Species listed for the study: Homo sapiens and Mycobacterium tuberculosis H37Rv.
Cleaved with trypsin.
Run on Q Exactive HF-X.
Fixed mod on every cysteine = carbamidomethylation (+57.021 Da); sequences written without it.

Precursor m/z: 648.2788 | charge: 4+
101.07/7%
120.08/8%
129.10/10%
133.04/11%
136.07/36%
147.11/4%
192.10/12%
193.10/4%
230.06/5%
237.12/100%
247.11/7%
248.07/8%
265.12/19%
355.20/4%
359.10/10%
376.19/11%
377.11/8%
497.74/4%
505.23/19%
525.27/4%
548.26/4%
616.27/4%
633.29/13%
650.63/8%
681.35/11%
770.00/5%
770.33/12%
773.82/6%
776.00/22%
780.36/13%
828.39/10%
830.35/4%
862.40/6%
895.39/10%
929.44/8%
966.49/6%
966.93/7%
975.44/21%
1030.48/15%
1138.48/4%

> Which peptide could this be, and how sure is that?
TYCSEPEKVDKDNEDFQESNR
Confidence: high, 99%

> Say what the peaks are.
101.07 imm. Q, 120.08 imm. F, 133.04 imm. C(cam), 136.07 imm. Y, 230.06 int. CS-18, 237.12 a2, 247.11 b2-18, 248.07 int. CS, 265.12 b2, 355.20 int. PEK, 359.10 int. CSE-18, 376.19 y3, 377.11 int. CSE, 505.23 y4, 616.27 y5-17, 633.29 y5, 650.63 y16^3+, 776.00 y19^3+, 780.36 y6, 830.35 y20^3+, 862.40 y14^2+, 895.39 y7, 966.93 y16-17^2+, 975.44 y16^2+, 1138.48 y9
Probably mixed in: YTTTM(ox)GVNTYK (2+, m/z 647.80): 147.11 y1, 525.27 y4, 681.35 y6, 828.39 y7, 929.44 y8, 1030.48 y9